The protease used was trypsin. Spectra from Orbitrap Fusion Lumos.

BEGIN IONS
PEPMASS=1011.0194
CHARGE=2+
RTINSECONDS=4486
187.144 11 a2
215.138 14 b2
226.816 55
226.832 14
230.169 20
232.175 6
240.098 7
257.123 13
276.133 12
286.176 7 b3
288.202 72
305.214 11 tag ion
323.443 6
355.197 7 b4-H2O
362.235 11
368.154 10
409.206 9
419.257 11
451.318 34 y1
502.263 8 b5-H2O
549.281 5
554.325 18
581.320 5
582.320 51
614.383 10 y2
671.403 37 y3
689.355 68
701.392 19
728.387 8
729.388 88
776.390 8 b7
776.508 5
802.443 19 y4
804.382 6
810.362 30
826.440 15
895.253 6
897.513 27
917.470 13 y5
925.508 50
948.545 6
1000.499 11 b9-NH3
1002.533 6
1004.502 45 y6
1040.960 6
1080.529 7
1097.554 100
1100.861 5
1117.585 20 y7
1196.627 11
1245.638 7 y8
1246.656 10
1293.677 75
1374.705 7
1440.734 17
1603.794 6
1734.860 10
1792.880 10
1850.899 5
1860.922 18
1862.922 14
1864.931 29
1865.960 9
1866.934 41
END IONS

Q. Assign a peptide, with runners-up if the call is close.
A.
1. TIASFQQQLSDMGYK[TMTpro], probability 0.99

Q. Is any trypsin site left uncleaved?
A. None.

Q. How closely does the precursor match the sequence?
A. Theoretical m/z = 1011.0203, thus error = -0.9 ppm.